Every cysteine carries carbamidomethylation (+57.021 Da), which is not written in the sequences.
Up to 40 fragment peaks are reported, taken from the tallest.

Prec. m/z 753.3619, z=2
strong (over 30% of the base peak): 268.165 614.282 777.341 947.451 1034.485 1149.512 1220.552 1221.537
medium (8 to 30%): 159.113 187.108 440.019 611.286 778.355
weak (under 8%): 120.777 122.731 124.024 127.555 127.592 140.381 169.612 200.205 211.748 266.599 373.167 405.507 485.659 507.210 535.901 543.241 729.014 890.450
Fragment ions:
159.113 → a2
187.108 → b2
268.165 → b3-H2O
543.241 → y4
614.282 → y5
777.341 → y6
947.451 → y8
1034.485 → y9
1149.512 → y10
1220.552 → y11
Sequence: VSVADSGLYACHAR [secure]
Elemental formula: C63H100N20O21S
Error: -0.0 ppm
Bond coverage: 8 of 13
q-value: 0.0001
Organism: Trichoplusia ni
Neutral mass: 1504.709 Da
Order not fixed by the main ion series: V1-S2, G7-L8, C11-R14

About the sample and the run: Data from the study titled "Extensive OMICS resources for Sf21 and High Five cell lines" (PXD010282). The study covers Spodoptera frugiperda and Trichoplusia ni. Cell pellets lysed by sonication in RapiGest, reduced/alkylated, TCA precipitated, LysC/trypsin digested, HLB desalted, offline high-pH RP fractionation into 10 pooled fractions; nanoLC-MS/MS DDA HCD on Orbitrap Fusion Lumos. Recorded for this sample: strain: High Five; material: cells; extract: tryptic peptides, high pH reversed-phase prefractionated; method: MaxQuant Andromeda peak list, HCD FTMS. Proteins were cut into peptides with trypsin. Note that fragments of known charge are reported as if singly charged.